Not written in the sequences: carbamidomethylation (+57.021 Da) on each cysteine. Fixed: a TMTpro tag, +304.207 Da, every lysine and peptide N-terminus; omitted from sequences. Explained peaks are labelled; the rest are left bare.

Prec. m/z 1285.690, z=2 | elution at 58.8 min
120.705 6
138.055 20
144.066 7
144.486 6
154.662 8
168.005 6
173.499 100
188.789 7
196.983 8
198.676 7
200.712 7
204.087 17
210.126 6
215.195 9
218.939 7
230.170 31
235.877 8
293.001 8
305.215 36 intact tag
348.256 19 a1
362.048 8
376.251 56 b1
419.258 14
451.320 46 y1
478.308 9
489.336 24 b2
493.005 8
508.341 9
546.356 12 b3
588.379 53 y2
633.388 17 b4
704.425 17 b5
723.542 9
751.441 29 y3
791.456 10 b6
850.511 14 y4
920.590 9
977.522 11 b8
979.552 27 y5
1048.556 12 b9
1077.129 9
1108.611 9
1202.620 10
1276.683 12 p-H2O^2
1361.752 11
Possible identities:
- AIGSASEGAQSSLQEVYHK	very strong
Modifications: only the fixed ones
Molecular formula: C99[13C]14H182N26[15N]4O37
Monoisotopic mass: 2569.3633 Da
Explained intensity: 51%
Cleavages seen: 13 of 18
Protein: Proteasome subunit alpha type-5 (Psma5, P34064)
Position in protein: 169-187
Protein's organism: Rattus norvegicus
Measured neutral mass: 2569.365 Da
Order not fixed by the main ion series: E7-G8, Q10-Q14

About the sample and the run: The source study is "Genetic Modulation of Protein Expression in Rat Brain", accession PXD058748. The sample was sourced from Rattus norvegicus. The sample: material: whole brain. Proteolysis: trypsin. Fragment spectra were generated by HCD and measured on Orbitrap Fusion.